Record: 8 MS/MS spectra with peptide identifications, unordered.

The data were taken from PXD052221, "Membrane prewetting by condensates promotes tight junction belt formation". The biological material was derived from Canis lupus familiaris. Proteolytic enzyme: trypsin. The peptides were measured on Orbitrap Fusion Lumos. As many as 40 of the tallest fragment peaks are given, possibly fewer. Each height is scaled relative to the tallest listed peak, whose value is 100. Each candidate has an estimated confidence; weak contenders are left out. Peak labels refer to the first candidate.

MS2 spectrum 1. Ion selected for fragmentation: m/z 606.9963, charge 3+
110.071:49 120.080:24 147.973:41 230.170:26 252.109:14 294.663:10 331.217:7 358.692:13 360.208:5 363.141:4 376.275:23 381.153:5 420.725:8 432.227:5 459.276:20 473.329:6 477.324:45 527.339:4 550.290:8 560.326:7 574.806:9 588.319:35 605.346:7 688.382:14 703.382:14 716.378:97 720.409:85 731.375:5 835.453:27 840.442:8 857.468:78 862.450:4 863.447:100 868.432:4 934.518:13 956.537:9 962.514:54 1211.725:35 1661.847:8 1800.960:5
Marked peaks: [(376.275, "y1 +K[+229.1629]"), (477.324, "y2 +T"), (720.409, "y4 +NE"), (857.468, "y5 +H"), (956.537, "y6 +V"), (331.217, "b1 +[+229.1629]-T"), (459.276, "b2 +Q"), (588.319, "b3 +E"), (716.378, "b4 +Q"), (863.447, "b5 +F"), (962.514, "b6 +V"), (550.290, "b7(2+) +H"), (703.382, "y4-NH3"), (840.442, "y5-NH3"), (420.725, "y5-NH3(2+)"), (560.326, "a3"), (688.382, "a4"), (835.453, "a5"), (934.518, "a6"), (252.109, "internal-HN"), (363.141, "internal-HNE-H2O"), (381.153, "internal-HNE"), (110.071, "immonium H"), (120.080, "immonium F"), (230.170, "tag ion")]
Candidate peptides: {"[+229.1629]-TQEQFVHNETK[+229.1629]": "secure, 99%"}
Molecular formula: C74[13C]8H129N19[15N]2O25
Mass error: -0.4 ppm
Order not fixed by the main ion series: N8-E9

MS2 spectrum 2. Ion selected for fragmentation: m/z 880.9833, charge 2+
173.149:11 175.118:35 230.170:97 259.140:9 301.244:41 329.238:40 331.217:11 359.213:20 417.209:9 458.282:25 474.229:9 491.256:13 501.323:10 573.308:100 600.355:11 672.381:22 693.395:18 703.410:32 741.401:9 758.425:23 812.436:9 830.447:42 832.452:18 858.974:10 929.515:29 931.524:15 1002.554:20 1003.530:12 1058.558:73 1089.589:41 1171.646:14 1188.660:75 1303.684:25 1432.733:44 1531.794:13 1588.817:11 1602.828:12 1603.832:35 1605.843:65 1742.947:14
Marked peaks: [(175.118, "y1 +R"), (491.256, "y5"), (703.410, "y7 +IV"), (832.452, "y8 +E"), (931.524, "y9 +V"), (1002.554, "y10 +A"), (1089.589, "y11 +S"), (1188.660, "y12 +V"), (1303.684, "y13 +D"), (1432.733, "y14 +E"), (329.238, "b1 +[+229.1629]-V"), (458.282, "b2 +E"), (573.308, "b3 +D"), (672.381, "b4 +V"), (830.447, "b6 +SA"), (929.515, "b7 +V"), (1058.558, "b8 +E"), (1171.646, "b9 +I"), (259.140, "y2-NH3"), (417.209, "y4-NH3"), (474.229, "y5-NH3"), (741.401, "b5-H2O"), (812.436, "b6-H2O"), (301.244, "a1"), (230.170, "tag ion")]
Candidate peptides: {"[+229.1629]-VEDVSAVEIVGGTTR": "secure, 99%"}
Molecular formula: C72[13C]4H130N19[15N]O27
Mass error: +0.1 ppm
Order not fixed by the main ion series: G11-T14

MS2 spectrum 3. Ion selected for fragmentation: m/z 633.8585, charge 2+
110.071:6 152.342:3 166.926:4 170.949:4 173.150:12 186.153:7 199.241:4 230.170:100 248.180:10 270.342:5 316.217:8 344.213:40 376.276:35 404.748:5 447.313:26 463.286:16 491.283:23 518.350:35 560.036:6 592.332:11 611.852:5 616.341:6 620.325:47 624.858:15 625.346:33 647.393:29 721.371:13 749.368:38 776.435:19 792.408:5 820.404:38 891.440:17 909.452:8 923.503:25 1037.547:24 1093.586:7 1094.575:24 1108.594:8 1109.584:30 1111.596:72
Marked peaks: [(376.276, "y1 +K[+229.1629]"), (447.313, "y2 +A"), (518.350, "y3 +A"), (647.393, "y4 +E"), (776.435, "y5 +E"), (923.503, "y6 +F"), (344.213, "b1 +[+229.1629]-N"), (491.283, "b2 +F"), (620.325, "b3 +E"), (749.368, "b4 +E"), (820.404, "b5 +A"), (891.440, "b6 +A"), (316.217, "a1"), (463.286, "a2"), (592.332, "a3"), (721.371, "a4"), (792.408, "a5"), (624.858, "p-H2O(2+)"), (625.346, "p-NH3(2+)"), (230.170, "tag ion")]
Candidate peptides: {"[+229.1629]-NFEEAAK[+229.1629]": "secure, 99%"}
Molecular formula: C51[13C]8H93N11[15N]2O17
Mass error: +0.2 ppm
Order not fixed by the main ion series: none

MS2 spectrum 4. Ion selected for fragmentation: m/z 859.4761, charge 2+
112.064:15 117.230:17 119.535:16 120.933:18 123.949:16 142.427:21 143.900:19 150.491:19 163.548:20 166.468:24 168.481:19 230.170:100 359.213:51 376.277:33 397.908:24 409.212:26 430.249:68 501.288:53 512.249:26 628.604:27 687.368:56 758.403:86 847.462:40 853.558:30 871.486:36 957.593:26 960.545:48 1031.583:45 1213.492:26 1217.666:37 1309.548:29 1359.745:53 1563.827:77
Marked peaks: [(847.462, "y8"), (960.545, "y9 +I"), (1031.583, "y10 +A"), (1217.666, "y11 +W"), (1359.745, "y13 +AA"), (359.213, "b1 +[+229.1629]-E"), (430.249, "b2 +A"), (501.288, "b3 +A"), (687.368, "b4 +W"), (758.403, "b5 +A"), (871.486, "b6 +I"), (230.170, "tag ion")]
Candidate peptides: {"[+229.1629]-EAAWAISNLTISGR": "probable, 90%"}
Molecular formula: C73[13C]4H125N20[15N]O23
Mass error: +0.9 ppm
Order not fixed by the main ion series: S7-R14

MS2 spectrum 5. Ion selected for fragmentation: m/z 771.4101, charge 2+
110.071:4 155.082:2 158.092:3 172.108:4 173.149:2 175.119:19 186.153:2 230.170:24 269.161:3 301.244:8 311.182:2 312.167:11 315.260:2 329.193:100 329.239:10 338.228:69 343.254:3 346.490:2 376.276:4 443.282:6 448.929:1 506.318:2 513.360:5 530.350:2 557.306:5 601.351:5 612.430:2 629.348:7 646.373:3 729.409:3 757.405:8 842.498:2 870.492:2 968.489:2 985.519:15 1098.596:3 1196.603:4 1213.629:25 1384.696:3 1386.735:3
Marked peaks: [(175.119, "y1 +R"), (329.193, "y3 +PG"), (557.306, "y5 +LD"), (329.239, "b1 +[+229.1629]-V"), (443.282, "b2 +N"), (629.348, "b4 +GE"), (757.405, "b5 +Q"), (870.492, "b6 +L"), (985.519, "b7 +D"), (1098.596, "b8 +L"), (1213.629, "b9 +D"), (158.092, "y1-NH3"), (311.182, "y3-H2O"), (312.167, "y3-NH3"), (968.489, "b7-NH3"), (1196.603, "b9-NH3"), (301.244, "a1"), (601.351, "a4"), (729.409, "a5"), (842.498, "a6"), (155.082, "internal-PG"), (230.170, "tag ion")]
Candidate peptides: {"[+229.1629]-VNGEQLDLDPGR": "secure, 99%"}
Molecular formula: C62[13C]4H109N18[15N]O23
Mass error: +0.5 ppm
Order not fixed by the main ion series: G3-E4, P10-G11

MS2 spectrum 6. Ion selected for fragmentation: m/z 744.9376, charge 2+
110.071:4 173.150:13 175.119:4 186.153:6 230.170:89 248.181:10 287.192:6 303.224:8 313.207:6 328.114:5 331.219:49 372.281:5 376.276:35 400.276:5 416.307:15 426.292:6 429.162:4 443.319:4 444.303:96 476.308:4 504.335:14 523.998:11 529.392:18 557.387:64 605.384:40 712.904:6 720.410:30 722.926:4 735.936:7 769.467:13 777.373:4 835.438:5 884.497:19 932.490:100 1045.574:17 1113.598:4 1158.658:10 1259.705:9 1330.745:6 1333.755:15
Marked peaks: [(376.276, "y1 +K[+229.1629]"), (504.335, "y2 +Q"), (605.384, "y3 +T"), (720.410, "y4 +D"), (835.438, "y5 +D"), (932.490, "y6 +P"), (1045.574, "y7 +L"), (1158.658, "y8 +L"), (331.219, "b1 +[+229.1629]-T"), (444.303, "b2 +L"), (557.387, "b3 +L"), (769.467, "b5 +PD"), (884.497, "b6 +D"), (1113.598, "b8 +TQ"), (426.292, "b2-H2O"), (303.224, "a1"), (416.307, "a2"), (529.392, "a3"), (735.936, "p-H2O(2+)"), (328.114, "internal-PDD"), (429.162, "internal-PDDT"), (230.170, "tag ion")]
Candidate peptides: {"[+229.1629]-TLLPDDTQK[+229.1629]": "secure, 99%"}
Molecular formula: C60[13C]8H115N13[15N]2O21
Mass error: +0.4 ppm
Order not fixed by the main ion series: none

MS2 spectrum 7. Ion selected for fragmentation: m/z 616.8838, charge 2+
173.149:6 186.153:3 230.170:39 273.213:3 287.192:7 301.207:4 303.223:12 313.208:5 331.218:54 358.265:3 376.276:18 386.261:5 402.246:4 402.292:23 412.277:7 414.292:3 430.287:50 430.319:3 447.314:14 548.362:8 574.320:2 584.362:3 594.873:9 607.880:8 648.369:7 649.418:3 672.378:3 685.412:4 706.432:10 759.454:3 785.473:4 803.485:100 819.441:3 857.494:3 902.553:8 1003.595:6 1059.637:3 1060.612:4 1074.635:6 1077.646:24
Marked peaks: [(376.276, "y1 +K[+229.1629]"), (447.314, "y2 +A"), (548.362, "y3 +T"), (706.432, "y5 +GT"), (803.485, "y6 +P"), (402.246, "y6(2+)"), (902.553, "y7 +V"), (331.218, "b1 +[+229.1629]-T"), (430.287, "b2 +V"), (584.362, "b4 +PG"), (685.412, "b5 +T"), (857.494, "b7 +TA"), (358.265, "y1-H2O"), (785.473, "y6-H2O"), (412.277, "b2-H2O"), (303.223, "a1"), (402.292, "a2"), (607.880, "p-H2O(2+)"), (230.170, "tag ion")]
Candidate peptides: {"[+229.1629]-TVPGTTAK[+229.1629]": "secure, 99%"}
Molecular formula: C49[13C]8H99N11[15N]2O16
Mass error: -0.9 ppm
Order not fixed by the main ion series: none

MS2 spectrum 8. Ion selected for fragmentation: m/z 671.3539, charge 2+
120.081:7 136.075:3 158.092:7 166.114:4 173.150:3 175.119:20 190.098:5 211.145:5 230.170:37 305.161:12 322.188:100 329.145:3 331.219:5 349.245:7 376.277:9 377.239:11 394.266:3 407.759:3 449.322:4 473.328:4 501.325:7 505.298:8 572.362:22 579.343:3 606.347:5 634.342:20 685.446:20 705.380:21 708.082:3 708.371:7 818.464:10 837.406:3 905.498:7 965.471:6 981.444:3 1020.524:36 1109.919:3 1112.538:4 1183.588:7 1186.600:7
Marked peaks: [(175.119, "y1 +R"), (322.188, "y2 +F"), (708.371, "y6"), (837.406, "y7 +E"), (965.471, "y8 +Q"), (377.239, "b1 +[+229.1629]-F"), (505.298, "b2 +Q"), (634.342, "b3 +E"), (705.380, "b4 +A"), (818.464, "b5 +L"), (905.498, "b6 +S"), (1020.524, "b7 +D"), (158.092, "y1-NH3"), (305.161, "y2-NH3"), (349.245, "a1"), (606.347, "a3"), (329.145, "internal-QEA"), (120.081, "immonium F"), (230.170, "tag ion")]
Candidate peptides: {"[+229.1629]-FQEALSDFR": "secure, 99%"}
Molecular formula: C58[13C]4H93N14[15N]O18
Mass error: +0.4 ppm
Order not fixed by the main ion series: none